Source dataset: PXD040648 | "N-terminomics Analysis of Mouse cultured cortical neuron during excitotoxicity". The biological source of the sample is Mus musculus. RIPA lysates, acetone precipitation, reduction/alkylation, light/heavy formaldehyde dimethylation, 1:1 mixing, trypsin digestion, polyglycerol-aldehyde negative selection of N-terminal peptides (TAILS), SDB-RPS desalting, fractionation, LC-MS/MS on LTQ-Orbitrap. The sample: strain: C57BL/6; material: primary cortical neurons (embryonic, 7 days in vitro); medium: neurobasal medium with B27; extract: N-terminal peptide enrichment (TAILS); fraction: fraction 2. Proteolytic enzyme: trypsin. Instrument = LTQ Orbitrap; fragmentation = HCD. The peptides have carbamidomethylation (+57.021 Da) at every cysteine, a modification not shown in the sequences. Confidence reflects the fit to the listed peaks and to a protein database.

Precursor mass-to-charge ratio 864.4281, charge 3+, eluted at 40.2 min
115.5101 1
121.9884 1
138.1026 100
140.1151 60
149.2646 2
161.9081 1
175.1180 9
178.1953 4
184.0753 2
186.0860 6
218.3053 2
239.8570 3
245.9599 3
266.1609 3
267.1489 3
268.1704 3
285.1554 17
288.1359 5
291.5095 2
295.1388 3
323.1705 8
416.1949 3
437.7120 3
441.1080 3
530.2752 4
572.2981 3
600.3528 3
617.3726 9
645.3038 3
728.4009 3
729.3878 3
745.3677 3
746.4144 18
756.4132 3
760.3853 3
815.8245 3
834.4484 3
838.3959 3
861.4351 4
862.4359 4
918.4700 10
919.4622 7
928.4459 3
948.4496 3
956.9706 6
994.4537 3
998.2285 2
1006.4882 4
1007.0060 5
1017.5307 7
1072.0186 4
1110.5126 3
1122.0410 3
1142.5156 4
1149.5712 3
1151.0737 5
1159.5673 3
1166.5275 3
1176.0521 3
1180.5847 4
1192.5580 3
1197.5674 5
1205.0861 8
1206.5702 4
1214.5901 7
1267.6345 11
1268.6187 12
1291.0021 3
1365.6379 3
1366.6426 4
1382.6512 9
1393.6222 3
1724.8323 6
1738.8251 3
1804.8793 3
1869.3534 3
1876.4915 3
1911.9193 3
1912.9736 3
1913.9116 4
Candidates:
- (+28.03)-HQGVMVGMGQK(+28.03)DSYVGDEAQSK(+28.03)R | 0.90
Calculated mass: 2590.2632 Da | Mass error: -0.3 ppm | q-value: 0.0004 | Residues whose order the peaks leave open: H1-Q2, G3-V6, G7-M8, G9-K11, A19-K22
Ions assigned:
m/z 138.10: a1
m/z 175.12: y1
m/z 186.09: int. QG
m/z 266.16: a2
m/z 285.16: int. QGV
m/z 288.14: int. GVM
m/z 416.19: int. QGVM
m/z 600.35: y5-NH3
m/z 617.37: y5
m/z 728.40: y6-H2O
m/z 729.39: y6-NH3
m/z 746.41: y6
m/z 861.44: y7
m/z 862.44: y15++
m/z 918.47: y8
m/z 1017.53: y9
m/z 1149.57: y21++
m/z 1180.58: y10
m/z 1205.09: y22-NH3++
m/z 1267.63: y11
m/z 1365.64: y12-NH3
m/z 1366.64: y12-NH3 13C
m/z 1382.65: y12
m/z 1911.92: y17